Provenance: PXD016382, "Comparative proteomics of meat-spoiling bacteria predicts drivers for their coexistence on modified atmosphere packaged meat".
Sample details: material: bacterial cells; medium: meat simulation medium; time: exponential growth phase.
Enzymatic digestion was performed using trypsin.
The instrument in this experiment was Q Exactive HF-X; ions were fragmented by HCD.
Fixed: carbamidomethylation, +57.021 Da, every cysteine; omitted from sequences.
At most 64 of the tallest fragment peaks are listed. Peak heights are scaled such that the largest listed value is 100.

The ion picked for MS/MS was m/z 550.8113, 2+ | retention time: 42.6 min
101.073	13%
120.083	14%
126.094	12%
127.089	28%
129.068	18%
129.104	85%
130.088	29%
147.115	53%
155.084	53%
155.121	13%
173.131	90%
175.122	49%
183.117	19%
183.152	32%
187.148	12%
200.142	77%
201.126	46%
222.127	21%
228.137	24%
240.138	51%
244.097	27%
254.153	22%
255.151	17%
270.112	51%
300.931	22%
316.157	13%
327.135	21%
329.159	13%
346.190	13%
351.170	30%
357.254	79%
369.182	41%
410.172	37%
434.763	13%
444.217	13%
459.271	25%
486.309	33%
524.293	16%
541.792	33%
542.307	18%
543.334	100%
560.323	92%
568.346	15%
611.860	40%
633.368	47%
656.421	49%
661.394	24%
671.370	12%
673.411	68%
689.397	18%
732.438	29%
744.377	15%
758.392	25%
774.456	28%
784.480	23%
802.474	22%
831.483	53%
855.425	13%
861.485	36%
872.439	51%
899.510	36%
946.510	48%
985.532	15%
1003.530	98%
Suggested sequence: (pyro)-QKEVFEPIK (99%)
Chemical formula: C52H81N11O15
Precursor error: +15.1 ppm
Explained intensity: 24%
Source protein: Cysteine--tRNA ligase (cysS, A0A1D2LV38)
Protein positions: 12-20
Protein's organism: Brochothrix thermosphacta
Neutral mass: 1099.608 Da
Order not fixed by the main ion series: Q1-K2, F5-E6, P7-I8
Explained peaks:
* 147.115 = y1
* 357.254 = y3
* 633.368 = y5
* 732.438 = y6
* 861.485 = y7
* 240.138 = b2
* 369.182 = b3
* 129.104 = y1-H2O
* 130.088 = y1-NH3
* 222.127 = b2-H2O
* 351.170 = b3-H2O
* 101.073 = Imm-Q
* 120.083 = Imm-F